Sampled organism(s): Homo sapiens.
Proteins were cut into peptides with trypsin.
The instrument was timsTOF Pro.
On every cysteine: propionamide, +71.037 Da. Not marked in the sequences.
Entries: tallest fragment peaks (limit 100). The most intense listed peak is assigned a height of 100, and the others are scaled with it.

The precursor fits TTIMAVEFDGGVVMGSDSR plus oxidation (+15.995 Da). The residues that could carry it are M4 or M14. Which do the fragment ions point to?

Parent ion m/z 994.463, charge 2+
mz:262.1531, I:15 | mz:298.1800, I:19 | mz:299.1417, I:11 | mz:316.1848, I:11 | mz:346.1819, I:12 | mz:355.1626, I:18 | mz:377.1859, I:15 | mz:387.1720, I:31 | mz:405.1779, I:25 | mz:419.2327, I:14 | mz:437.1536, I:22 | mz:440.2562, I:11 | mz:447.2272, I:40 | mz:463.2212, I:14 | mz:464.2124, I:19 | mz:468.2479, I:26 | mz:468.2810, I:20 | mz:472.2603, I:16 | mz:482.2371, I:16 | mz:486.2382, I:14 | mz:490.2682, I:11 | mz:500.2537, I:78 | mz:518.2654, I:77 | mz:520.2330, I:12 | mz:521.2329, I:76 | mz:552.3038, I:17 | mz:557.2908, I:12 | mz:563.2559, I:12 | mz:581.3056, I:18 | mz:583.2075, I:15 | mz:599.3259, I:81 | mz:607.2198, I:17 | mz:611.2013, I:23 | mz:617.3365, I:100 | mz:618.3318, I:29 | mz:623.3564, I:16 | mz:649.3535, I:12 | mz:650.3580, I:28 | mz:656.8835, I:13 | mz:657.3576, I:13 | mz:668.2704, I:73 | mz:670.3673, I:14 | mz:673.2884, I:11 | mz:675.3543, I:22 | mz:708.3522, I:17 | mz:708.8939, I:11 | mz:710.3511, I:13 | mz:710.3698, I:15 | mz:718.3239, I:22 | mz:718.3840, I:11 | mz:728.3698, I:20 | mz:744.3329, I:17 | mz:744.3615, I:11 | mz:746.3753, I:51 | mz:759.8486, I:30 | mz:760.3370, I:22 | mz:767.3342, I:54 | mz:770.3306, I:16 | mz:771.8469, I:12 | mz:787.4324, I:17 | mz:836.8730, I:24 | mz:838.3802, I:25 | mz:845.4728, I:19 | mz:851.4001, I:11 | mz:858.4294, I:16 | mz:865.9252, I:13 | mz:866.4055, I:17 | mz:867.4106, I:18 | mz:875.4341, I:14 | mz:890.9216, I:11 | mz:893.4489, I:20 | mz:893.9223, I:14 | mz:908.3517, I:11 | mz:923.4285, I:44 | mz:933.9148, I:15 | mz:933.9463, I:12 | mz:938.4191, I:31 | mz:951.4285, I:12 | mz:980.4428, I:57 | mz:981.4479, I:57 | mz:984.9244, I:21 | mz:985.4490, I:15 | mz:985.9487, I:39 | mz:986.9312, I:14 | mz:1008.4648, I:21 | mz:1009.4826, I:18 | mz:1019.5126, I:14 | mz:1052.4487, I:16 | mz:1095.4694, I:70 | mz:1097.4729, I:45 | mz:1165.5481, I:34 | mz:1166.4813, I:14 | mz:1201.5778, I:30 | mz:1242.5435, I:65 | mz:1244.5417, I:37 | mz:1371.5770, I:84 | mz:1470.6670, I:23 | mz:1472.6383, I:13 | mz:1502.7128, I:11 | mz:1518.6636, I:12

The modification sits at M14, so the peptide is TTIMAVEFDGGVVM[+15.9949]GSDSR. Checked against b5 at 518.2654, b6 at 617.3365 and y13 at 1371.5770: M14 fits, no fit for M4.

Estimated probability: 99%
Fragment ions: b6 617.3365 | y13 1371.5770 | b6-H2O 599.3259 | b5-H2O 500.2537 | b5 518.2654 | y5 521.2329 | y6 668.2704 | y11 1095.4694 | y12 1242.5435 | y10 13C 981.4479 | y10 980.4428 | y7 767.3342 | b7 746.3753 | y9 923.4285 | b4 447.2272 | parent-NH3++ 985.9487 | y16++ 836.8730 | y14 1470.6670 | b9 1008.4648 | b8 893.4489 | b7-H2O 728.3698 | b3-H2O 298.1800 | y4 464.2124 | y8 13C 867.4106 | y8 866.4055 | parent-H2O++ 985.4490 | y2 262.1531 | b8-H2O 875.4341 | a4 419.2327 | TIM internal 346.1819 | b3 316.1848 | a5 490.2682 | a7 718.3840